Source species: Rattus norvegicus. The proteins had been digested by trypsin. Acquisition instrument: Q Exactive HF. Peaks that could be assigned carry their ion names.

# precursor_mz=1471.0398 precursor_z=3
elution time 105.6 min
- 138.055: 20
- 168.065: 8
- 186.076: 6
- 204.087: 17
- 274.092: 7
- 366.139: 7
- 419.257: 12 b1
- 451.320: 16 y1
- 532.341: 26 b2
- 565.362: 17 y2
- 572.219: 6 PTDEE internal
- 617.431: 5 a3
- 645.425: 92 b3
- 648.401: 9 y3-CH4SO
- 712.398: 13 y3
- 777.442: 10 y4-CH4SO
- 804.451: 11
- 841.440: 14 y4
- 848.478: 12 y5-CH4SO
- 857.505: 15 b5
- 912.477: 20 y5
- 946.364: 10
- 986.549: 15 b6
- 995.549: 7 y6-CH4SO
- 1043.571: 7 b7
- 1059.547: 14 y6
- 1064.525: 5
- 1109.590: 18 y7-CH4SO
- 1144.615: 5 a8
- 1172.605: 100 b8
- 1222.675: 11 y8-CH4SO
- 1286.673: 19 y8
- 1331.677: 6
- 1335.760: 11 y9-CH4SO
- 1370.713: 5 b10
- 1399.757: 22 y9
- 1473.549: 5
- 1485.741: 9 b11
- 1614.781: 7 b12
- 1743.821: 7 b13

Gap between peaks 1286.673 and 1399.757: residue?
A residue mass of 113.084, that of leucine or isoleucine (L/I), matches the observed gap of 113.084.

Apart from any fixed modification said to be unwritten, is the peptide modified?
The answer is yes: a TMTpro tag on the N-terminus, oxidation on M32 and a TMTpro tag on K34.

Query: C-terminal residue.
That is lysine (K).

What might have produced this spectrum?
(tmtpro)-NILPDEGEPTDEETTGDISDSMDFVLLNFAEM(ox)NK(tmtpro) (confidence 99%)

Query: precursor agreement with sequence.
Theoretical m/z 1471.0374; mass error +1.6 ppm.

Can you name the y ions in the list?
y1, y2, y3, y4, y5, y6, y8 and y9.